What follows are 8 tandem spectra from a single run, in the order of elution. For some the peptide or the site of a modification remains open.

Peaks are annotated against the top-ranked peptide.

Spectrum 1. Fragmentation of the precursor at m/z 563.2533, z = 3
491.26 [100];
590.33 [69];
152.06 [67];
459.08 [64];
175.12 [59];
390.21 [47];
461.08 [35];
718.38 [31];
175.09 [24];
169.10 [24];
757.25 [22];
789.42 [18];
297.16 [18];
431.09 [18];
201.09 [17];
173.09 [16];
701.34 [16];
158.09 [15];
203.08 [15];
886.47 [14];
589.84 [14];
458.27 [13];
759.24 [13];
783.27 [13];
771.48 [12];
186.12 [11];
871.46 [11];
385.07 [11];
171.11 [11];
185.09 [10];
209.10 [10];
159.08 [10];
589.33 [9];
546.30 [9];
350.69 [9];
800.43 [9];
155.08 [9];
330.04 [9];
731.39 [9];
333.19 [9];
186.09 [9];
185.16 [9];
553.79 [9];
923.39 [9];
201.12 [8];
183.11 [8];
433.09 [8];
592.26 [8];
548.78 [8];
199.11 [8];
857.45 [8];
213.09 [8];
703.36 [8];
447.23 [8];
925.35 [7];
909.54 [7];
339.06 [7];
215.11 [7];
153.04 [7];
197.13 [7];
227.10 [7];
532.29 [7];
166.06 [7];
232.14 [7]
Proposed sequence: unassigned

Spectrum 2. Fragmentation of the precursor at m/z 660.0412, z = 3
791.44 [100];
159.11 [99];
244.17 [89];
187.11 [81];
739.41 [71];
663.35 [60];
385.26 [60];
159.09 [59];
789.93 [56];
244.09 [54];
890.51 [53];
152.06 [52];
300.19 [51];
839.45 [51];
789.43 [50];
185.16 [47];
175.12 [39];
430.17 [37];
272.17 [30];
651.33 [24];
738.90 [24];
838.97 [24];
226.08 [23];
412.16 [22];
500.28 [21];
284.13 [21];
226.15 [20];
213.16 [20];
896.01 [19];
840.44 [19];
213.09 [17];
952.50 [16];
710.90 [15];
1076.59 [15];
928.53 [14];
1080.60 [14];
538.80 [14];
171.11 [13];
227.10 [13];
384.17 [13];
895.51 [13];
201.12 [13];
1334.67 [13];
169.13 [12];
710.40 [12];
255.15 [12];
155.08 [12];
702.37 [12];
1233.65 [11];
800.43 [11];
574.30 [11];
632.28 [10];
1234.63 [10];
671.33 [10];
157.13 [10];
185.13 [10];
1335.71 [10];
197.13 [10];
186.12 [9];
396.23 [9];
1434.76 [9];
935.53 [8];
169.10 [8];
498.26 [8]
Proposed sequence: not identified

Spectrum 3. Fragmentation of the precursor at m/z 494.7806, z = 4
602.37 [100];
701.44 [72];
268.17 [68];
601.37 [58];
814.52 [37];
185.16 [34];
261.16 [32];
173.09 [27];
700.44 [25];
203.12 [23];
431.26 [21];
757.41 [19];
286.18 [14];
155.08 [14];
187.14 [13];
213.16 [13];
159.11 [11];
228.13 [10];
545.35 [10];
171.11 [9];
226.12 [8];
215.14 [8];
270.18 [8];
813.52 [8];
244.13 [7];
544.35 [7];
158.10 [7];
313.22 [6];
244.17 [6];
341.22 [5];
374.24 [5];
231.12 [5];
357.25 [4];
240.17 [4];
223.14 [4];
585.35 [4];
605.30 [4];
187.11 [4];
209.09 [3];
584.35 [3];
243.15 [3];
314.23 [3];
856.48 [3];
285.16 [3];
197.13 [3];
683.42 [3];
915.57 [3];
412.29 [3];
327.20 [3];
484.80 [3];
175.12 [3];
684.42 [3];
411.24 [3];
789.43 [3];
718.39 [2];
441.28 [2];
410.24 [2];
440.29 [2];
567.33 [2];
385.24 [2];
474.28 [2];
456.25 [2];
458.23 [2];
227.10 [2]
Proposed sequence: not identified

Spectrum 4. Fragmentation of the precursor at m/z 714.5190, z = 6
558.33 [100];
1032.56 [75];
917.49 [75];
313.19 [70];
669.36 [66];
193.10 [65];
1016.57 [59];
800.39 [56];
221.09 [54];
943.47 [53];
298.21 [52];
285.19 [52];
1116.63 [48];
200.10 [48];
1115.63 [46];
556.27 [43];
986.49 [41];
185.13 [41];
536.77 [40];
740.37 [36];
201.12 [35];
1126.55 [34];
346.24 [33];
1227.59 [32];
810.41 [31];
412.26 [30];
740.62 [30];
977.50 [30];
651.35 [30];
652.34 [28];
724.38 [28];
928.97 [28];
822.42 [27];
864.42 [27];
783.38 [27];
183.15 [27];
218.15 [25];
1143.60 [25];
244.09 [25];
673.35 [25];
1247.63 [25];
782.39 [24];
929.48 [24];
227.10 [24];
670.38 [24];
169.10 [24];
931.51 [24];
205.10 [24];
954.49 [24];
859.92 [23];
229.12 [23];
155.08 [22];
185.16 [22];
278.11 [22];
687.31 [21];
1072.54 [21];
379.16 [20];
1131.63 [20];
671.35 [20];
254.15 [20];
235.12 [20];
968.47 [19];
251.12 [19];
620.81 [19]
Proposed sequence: no peptide assigned

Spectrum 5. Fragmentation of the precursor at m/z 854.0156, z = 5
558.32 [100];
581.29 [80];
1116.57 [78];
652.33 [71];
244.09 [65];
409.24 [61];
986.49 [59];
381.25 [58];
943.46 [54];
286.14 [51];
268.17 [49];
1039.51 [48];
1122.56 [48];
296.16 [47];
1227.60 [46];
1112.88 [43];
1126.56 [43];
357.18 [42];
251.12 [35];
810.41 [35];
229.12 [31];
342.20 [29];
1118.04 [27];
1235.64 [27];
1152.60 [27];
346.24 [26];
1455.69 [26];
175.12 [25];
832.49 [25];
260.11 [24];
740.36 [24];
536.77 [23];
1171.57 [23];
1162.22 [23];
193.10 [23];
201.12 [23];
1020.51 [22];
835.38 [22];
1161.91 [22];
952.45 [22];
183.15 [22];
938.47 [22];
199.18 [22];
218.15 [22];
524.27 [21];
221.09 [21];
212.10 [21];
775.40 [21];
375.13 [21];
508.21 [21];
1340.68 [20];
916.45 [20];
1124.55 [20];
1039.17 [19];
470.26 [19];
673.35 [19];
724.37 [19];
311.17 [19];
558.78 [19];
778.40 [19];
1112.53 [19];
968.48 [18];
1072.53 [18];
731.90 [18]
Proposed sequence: unassigned

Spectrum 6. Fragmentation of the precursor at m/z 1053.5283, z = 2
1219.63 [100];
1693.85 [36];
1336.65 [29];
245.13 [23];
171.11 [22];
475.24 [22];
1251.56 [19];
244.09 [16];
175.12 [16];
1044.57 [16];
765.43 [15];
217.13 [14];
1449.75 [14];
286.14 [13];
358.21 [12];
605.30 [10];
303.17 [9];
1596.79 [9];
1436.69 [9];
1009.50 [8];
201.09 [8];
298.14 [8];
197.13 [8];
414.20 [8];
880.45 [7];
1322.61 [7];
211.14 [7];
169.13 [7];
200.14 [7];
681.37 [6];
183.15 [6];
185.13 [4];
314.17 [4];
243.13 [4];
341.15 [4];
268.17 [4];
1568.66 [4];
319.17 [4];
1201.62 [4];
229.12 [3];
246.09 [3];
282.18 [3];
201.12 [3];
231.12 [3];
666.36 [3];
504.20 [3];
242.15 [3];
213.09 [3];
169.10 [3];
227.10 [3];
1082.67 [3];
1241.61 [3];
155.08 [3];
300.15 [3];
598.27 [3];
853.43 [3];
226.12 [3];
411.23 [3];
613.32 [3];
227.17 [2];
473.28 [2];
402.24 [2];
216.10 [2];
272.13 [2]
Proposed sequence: unidentified

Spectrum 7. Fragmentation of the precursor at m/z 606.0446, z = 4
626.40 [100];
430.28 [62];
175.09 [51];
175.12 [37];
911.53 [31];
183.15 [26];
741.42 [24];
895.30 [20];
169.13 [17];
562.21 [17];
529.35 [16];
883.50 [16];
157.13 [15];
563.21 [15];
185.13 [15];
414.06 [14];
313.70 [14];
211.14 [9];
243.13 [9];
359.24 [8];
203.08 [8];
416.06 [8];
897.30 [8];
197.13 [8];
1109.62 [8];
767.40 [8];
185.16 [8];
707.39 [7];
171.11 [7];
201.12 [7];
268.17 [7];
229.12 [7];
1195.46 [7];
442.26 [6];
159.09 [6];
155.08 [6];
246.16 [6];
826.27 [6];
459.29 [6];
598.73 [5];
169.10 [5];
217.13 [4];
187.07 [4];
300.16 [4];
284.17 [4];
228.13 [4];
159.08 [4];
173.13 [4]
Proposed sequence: no confident match

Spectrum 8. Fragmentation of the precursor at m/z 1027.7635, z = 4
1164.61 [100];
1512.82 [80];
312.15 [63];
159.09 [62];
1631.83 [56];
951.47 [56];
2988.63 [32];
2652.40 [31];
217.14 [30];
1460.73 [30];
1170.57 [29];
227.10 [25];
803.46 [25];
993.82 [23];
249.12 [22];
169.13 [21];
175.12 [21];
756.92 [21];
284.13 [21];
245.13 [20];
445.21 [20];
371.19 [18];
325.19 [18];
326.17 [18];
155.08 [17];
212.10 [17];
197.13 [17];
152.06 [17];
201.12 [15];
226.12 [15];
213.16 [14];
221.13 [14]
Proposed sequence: no reliable match

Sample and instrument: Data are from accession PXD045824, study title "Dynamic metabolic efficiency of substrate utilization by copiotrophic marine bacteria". The study's record names Alteromonas macleodii and Ruegeria pomeroyi DSS-3. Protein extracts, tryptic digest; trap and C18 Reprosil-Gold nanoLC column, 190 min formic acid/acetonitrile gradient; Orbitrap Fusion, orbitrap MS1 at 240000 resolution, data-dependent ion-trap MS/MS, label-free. The sample: strain: DSS-3; material: cells; medium: glucose + acetate. Digest: trypsin. Instrument for these spectra: Orbitrap Fusion.